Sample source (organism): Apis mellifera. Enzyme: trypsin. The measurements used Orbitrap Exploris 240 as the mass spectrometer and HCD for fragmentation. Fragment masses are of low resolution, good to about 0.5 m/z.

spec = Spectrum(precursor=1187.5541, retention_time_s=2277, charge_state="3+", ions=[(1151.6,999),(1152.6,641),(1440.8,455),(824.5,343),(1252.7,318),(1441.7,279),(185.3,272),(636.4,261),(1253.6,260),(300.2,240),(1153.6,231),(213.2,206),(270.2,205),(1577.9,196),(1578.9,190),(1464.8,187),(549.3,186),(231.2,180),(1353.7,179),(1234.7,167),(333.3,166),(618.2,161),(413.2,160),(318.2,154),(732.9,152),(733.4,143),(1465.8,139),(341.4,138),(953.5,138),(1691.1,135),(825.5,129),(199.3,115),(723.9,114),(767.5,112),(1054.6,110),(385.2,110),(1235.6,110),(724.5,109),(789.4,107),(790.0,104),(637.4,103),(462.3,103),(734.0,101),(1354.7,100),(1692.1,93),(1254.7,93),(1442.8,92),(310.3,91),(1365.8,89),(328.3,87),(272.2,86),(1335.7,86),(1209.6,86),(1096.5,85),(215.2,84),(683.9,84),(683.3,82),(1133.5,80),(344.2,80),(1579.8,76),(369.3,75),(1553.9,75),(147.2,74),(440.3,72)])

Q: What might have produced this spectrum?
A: VLGVDDQQHNQTEIITESISTTPTEGMSSEGEK
Conf.: almost certain

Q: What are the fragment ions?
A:
- y11, 1151.6
- y11 isotope, 1152.6
- y14, 1440.8
- y8, 824.5
- y12, 1252.7
- y14 isotope, 1441.7
- a2, 185.3
- y6, 636.4
- y12 isotope, 1253.6
- b6++, 300.2
- b2, 213.2
- b3, 270.2
- b14, 1577.9
- b14 isotope, 1578.9
- b13, 1464.8
- y5, 549.3
- y13, 1353.7
- b11, 1234.7
- y3, 333.3
- b11++, 618.2
- b13++, 732.9
- b13 isotope, 1465.8
- a4, 341.4
- y9, 953.5
- b15, 1691.1
- y8 isotope, 825.5
- y7, 767.5
- y10, 1054.6
- b14++, 789.4
- y6 isotope, 637.4
- y4, 462.3
- y13 isotope, 1354.7
- b15 isotope, 1692.1
- b12, 1335.7
- y11-H2O, 1133.5
- b4, 369.3
- y15, 1553.9
- y1, 147.2

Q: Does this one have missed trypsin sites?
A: The peptide contains none.

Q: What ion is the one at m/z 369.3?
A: The ion observed at m/z 369.3 is b4. It represents the first 4 residues (VLGV), charge 1+.

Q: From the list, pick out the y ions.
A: y1, y3, y4, y5, y6, y7, y8, y9, y10, y11, y12, y13, y14 and y15.

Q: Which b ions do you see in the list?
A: b2, b3, b4, b6, b11, b12, b13, b14 and b15.